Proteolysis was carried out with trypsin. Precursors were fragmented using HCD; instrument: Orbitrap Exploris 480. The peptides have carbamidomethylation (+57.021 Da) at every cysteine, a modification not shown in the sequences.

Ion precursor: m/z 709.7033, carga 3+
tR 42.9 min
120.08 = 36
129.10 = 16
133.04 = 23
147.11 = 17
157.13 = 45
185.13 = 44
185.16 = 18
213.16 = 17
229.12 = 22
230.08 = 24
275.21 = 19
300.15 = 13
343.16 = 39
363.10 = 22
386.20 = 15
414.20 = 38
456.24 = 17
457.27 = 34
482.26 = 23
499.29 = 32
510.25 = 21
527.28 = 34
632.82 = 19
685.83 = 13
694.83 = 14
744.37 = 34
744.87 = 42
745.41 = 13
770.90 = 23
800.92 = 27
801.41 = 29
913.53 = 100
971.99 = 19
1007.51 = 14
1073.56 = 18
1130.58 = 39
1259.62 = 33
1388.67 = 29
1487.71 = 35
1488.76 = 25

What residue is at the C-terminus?
The residue is lysine (K).

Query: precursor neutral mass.
Subtract 1.00728 from the m/z and multiply the result by 3: 2126.088 Da.

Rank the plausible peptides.
IADNLIVEEGCPAEELVKK [secure, 99%]

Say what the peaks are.
147.11 is y1+ | 275.21 is y2+ | 913.53 is y8+ | 457.27 is y8++ | 1073.56 is y9+ | 1130.58 is y10+ | 1259.62 is y11+ | 1388.67 is y12+ | 744.37 is y13++ | 971.99 is y17++ | 1007.51 is y18++ | 185.13 is b2+ | 300.15 is b3+ | 414.20 is b4+ | 527.28 is b5+ | 129.10 is y1-H2O+ | 685.83 is y12-H2O++ | 510.25 is b5-NH3+ | 157.13 is a2+ | 386.20 is a4+ | 185.16 is internal-IV-CO | 213.16 is internal-IV | 229.12 is internal-VE | 230.08 is internal-DN | 343.16 is internal-DNL | 133.04 is immonium C(cam) | 744.87 is y13++ 13C

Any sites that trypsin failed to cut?
1 missed: after K18.

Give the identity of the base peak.
At m/z 913.53 the ion is y8+, which denotes the last 8 residues (PAEELVKK), charge 1+.

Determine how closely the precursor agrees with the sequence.
The m/z calculates to 709.7049, so the error is -2.3 ppm.

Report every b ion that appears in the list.
b2, b3, b4 and b5.